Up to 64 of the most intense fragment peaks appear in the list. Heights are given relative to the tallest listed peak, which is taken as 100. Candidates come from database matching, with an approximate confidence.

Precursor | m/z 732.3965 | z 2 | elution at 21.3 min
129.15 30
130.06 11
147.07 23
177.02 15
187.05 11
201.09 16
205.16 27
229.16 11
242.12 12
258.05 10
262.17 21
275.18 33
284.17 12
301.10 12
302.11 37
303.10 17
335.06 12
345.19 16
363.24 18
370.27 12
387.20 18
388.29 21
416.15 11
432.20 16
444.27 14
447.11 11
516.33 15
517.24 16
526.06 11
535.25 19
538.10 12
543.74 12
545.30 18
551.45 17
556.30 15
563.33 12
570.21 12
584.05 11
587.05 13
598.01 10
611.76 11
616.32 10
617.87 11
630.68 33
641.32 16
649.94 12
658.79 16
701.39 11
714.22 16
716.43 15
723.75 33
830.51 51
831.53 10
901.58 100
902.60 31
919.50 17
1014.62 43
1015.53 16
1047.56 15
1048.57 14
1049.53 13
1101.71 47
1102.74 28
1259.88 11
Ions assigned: 147.07 y1, 275.18 y2, 388.29 y3, 516.33 y4, 716.43 y6, 830.51 y7, 901.58 y8, 1014.62 y9, 1101.71 y10, 551.45 y10++, 1259.88 y12, 630.68 y12++, 205.16 b2, 262.17 b3, 363.24 b4, 563.33 b6, 129.15 y1-H2O, 370.27 y3-H2O, 187.05 b2-H2O, 345.19 b4-H2O, 432.20 b5-H2O, 545.30 b6-H2O, 616.32 b7-H2O, 535.25 a6, 723.75 p-H2O++, 831.53 y7 isotope, 902.60 y8 isotope, 1015.53 y9 isotope, 1102.74 y10 isotope
Candidate sequences: {"FGGTSLANAEQIKK": "confident"}
Elemental formula: C64H106N18O21; Calculated mass: 1462.7780 Da; Intensity explained: 60%

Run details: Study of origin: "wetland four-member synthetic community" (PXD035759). Recorded for this sample: organism: Ruminiclostridium cellulolyticum + Desulfovibrio vulgaris + Methanospirillum hungatei + Methanosaeta concilii; strain: H10 + Hildenborough + JF-1 + GP6; material: cells (quad-culture cell pellet); medium: modified VM medium with 10 g/L cellulose. Cleaved with trypsin. Tandem mass spectra were obtained on LTQ Orbitrap Elite by means of HCD fragmentation. Fragment tolerance: 0.5 m/z.